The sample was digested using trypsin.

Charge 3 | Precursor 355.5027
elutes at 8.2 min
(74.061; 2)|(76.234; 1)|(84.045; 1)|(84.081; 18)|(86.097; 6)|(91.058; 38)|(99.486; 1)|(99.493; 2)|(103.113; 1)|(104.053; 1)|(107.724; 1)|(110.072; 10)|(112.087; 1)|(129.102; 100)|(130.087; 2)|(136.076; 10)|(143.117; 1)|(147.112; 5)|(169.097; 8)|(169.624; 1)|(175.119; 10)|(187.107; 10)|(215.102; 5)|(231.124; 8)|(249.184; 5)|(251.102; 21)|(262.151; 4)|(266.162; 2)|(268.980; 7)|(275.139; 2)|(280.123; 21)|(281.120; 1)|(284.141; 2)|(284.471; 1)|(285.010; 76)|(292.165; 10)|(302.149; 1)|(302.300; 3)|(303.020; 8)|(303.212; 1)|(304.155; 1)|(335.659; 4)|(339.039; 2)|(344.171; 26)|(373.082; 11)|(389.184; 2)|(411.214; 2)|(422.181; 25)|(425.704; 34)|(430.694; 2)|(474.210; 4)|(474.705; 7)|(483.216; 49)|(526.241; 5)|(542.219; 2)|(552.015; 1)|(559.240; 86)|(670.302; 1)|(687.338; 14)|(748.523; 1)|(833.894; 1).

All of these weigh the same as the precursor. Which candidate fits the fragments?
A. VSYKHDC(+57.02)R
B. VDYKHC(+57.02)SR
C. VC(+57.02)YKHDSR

Option B.

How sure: 0.99
Annotation: 559.240 [y4], 483.216 [y7++], 425.704 [y6++], 344.171 [y5++], 422.181 [y3], 280.123 [y4++], 84.081 [imm. K-NH3], 687.338 [y5], 136.076 [imm. Y], 110.072 [imm. H], 187.107 [a2], 175.119 [y1], 292.165 [YK internal], 474.705 [y7-NH3++], 215.102 [b2], 474.210 [y7-H2O++], 335.659 [y5-NH3++], 262.151 [y2], 266.162 [KH internal], 112.087 [imm. R-NH3], 670.302 [y5-NH3]